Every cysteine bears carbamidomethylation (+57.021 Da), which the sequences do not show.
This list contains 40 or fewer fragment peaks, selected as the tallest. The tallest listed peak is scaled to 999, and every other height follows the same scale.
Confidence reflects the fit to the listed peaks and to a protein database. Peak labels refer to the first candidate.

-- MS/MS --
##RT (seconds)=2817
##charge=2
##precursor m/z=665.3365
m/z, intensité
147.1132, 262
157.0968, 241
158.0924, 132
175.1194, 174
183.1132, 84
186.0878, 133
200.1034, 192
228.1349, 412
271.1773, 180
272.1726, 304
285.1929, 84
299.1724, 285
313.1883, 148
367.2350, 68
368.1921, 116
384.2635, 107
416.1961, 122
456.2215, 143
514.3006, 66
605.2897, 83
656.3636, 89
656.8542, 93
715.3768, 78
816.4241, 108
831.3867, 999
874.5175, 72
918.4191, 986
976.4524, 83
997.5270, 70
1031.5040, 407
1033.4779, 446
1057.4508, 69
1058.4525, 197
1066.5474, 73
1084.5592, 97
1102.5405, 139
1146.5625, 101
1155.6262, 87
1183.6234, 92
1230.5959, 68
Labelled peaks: 175.1194 (y1 +R) | 605.2897 (y5) | 831.3867 (y7 +PE) | 416.1961 (y7^2) | 918.4191 (y8 +S) | 1031.5040 (y9 +L) | 1102.5405 (y10 +A) | 1230.5959 (y12 +GA) | 157.0968 (b2 +VG) | 228.1349 (b3 +A) | 299.1724 (b4 +A) | 158.0924 (y1-NH3) | 271.1773 (a4) | 200.1034 (GAA internal) | 313.1883 (GAAL internal)
Peptide matches: {"VGAALSPEEEATR": "firm"}
Modifications: none; Elemental formula: C55H92N16O22; Precursor error: +0.9 ppm; Precursor neutral mass: 1328.658 Da; Residues whose order the peaks leave open: P7-E8, E9-T12

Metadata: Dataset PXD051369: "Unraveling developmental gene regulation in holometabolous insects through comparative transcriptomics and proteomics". The sample originates from Bombyx mori. Experimental condition: material: whole animal; time: pupa, day 3 post-pupation; stage: pupa. For digestion, trypsin was used. Which instrument and fragmentation? Orbitrap Exploris 480 and HCD.